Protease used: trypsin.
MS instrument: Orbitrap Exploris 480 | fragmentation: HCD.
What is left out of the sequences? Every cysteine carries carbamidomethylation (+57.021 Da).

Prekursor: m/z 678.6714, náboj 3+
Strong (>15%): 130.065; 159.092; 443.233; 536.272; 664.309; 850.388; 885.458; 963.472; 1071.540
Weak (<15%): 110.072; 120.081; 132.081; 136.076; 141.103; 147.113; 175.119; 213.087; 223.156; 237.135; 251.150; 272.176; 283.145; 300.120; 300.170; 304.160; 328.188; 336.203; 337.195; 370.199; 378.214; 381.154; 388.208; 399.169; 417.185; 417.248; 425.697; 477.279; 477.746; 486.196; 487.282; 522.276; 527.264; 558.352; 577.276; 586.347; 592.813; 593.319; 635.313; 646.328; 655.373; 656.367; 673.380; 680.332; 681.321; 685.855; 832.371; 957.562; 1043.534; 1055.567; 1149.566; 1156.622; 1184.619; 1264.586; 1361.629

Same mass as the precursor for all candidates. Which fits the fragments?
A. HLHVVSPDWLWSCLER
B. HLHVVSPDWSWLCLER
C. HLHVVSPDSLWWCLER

A, which is HLHVVSPDWLWSCLER. Matching b and y ions: 24 for A, 19 for B and 16 for C.

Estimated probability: 99%
Assigned peaks:
- immonium H, 110.072
- immonium W, 159.092
- y1, 175.119
- PD internal, 213.087
- a2, 223.156
- HV internal, 237.135
- b2, 251.150
- WL-CO internal, 272.176
- SPD internal, 300.120
- WL internal, 300.170
- y2, 304.160
- b6-H2O^2+, 328.188
- HVV internal, 336.203
- b6^2+, 337.195
- b3-H2O, 370.199
- b3, 388.208
- PDW internal, 399.169
- y6-NH3^2+, 417.185
- y3, 417.248
- y6^2+, 425.697
- b8^2+, 443.233
- SPDW internal, 486.196
- b4, 487.282
- b9-H2O^2+, 527.264
- b9^2+, 536.272
- a5, 558.352
- y4, 577.276
- b5, 586.347
- b10^2+, 592.813
- b10^2+ isotope, 593.319
- b6-H2O, 655.373
- y5, 664.309
- b6, 673.380
- y10^2+, 681.321
- b11^2+, 685.855
- y6-H2O, 832.371
- y6, 850.388
- b8, 885.458
- y7, 963.472
- b9, 1071.540
- a10, 1156.622
- b10, 1184.619
- y9, 1264.586
- y10, 1361.629